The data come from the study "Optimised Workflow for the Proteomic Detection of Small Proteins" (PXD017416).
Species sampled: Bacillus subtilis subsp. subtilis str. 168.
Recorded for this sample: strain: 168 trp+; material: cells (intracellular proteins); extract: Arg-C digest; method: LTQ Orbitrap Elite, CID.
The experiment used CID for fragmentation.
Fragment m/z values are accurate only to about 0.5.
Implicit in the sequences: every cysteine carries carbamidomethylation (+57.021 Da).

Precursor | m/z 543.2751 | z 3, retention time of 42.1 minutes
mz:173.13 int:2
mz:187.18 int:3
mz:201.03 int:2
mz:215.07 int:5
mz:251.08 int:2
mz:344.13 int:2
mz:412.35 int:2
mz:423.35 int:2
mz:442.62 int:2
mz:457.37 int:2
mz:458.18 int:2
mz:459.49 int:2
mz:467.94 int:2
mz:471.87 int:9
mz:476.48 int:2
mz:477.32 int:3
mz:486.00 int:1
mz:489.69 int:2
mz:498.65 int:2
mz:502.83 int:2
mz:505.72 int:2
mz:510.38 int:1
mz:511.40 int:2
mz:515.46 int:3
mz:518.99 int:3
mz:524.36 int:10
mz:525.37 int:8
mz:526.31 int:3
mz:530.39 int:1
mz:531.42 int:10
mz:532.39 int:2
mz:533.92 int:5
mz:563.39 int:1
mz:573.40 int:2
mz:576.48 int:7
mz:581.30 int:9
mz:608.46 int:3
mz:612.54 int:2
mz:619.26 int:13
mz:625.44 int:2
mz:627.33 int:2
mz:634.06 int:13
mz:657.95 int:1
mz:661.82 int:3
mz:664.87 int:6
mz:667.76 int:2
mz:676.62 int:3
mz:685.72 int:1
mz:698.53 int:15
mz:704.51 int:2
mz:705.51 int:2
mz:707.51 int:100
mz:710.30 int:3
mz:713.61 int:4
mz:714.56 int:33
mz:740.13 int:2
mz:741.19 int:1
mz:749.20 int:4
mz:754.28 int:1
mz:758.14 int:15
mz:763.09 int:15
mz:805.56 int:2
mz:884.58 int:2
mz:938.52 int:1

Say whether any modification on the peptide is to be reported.
No modification to report.

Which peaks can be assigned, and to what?
y5: 581.30
y6: 710.30
y8^2: 476.48
y10^2: 576.48
y11^2: 634.06
y12^2: 707.51
y12^3: 471.87
y13^2: 758.14
b2: 215.07
b4: 477.32
y12-H2O^2: 698.53
a2: 187.18
y4 or b9^2: 524.36

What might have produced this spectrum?
LTFDAEKLEGTFTR
Confidence: fairly high, 90%
Next best: none found

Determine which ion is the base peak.
m/z 707.51 is labelled y12^2, which refers to the last 12 residues (FDAEKLEGTFTR), charge 2+.

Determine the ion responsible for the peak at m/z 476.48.
The m/z 476.48 peak is y8^2, meaning the last 8 residues (KLEGTFTR), charge 2+.

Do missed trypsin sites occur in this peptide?
1 skipped, after K7.